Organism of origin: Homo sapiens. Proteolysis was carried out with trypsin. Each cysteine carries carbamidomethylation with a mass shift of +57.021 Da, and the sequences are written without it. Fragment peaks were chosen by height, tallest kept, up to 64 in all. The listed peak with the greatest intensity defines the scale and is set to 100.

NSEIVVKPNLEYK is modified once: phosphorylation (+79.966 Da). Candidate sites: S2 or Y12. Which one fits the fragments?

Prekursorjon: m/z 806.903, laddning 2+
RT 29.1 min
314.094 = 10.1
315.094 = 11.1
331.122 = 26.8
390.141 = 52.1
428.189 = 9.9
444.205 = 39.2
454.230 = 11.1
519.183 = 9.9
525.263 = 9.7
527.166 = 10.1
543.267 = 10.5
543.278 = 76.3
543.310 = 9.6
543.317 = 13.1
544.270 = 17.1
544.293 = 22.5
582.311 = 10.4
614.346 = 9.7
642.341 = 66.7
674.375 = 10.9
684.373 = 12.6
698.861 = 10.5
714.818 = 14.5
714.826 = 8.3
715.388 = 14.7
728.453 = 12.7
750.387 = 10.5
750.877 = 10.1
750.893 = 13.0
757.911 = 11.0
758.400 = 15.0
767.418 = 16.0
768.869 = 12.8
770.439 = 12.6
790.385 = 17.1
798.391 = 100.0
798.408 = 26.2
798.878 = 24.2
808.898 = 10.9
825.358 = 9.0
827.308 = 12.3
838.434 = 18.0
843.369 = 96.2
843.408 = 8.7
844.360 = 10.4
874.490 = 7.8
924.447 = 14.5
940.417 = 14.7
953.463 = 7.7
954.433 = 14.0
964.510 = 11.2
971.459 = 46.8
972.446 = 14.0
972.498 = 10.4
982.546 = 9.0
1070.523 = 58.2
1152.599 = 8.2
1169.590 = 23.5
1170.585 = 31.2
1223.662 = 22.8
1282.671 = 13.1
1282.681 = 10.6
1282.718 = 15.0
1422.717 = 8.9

With the modification at Y12, the peptide reads NSEIVVKPNLEY(+79.97)K. Fits Y12, not S2: b5 at 543.278, b6 at 642.341 and y6 at 843.369.

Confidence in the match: firm
Marked peaks: y2 +Y(+79.97)K at 390.14, y3 +E at 519.18, y6 +PNL at 843.37, y7 +K at 971.46, y8 +V at 1070.52, y9 +V at 1169.59, y10 +I at 1282.68, b3 +NSE at 331.12, b4 +I at 444.21, b5 +V at 543.28, b6 +V at 642.34, b7 +K at 770.44, b11 at 1223.66, y6-H2O at 825.36, y7-H2O at 953.46, y7-NH3 at 954.43, b3-NH3 at 314.09, b5-H2O at 525.26, b9-NH3 at 964.51, a6 at 614.35, parent-H3PO4 2+ at 757.91, parent-NH3 2+ at 798.39, internal-PNLE at 454.23, y9 iso1 at 1170.59